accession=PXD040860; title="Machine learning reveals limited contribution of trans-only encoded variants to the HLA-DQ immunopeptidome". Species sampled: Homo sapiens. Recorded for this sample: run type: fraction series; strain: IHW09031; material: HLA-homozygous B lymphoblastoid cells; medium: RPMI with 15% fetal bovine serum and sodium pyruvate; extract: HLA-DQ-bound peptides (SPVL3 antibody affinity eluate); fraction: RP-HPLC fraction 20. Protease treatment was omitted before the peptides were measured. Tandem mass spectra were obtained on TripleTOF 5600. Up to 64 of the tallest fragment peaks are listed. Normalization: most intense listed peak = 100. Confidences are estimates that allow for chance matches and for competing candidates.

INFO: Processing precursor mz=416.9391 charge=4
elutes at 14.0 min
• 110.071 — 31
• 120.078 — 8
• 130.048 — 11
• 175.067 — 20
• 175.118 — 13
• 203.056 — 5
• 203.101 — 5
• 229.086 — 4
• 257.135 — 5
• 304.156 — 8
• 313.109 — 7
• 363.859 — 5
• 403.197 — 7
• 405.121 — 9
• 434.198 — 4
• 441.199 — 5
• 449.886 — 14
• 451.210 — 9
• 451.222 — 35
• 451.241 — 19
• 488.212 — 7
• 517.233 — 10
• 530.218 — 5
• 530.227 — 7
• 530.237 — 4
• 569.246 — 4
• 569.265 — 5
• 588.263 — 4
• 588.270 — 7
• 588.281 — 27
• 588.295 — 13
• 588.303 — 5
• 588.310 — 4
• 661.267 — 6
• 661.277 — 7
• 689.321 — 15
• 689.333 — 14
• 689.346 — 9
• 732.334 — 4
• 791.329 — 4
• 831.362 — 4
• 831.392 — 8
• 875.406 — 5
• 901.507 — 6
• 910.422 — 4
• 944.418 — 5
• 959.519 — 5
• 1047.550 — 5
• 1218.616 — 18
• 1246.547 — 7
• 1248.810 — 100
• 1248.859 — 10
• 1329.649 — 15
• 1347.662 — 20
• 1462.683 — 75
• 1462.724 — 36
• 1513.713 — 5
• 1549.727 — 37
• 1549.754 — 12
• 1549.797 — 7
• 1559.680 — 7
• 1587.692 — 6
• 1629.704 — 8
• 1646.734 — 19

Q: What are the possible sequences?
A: DSDEERMITHFER (prob. 0.99)

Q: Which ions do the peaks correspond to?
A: {"immonium H": 110.071, "immonium F": 120.078, "a2+": 175.067, "y1+": 175.118, "y2+": 304.156, "y8+++": 363.859, "y3-NH3+": 434.198, "y10+++": 449.886, "y3+": 451.222, "y11+++": 488.212, "y12+++": 517.233, "internal DEER": 530.218, "b9-H2O++": 530.227, "y4+": 588.295, "y5+": 689.333, "y9+": 1218.616, "y10-H2O+": 1329.649, "y10+": 1347.662, "y11+": 1462.683, "y12+": 1549.727}

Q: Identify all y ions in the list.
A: y1, y2, y3, y4, y5, y8, y9, y10, y11 and y12.

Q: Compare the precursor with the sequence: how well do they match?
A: +0.8 ppm, based on a calculated m/z of 416.9388.

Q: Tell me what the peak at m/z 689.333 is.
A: The peak at m/z 689.333 is the ion y5+, which here means the last 5 residues (THFER), charge 1+.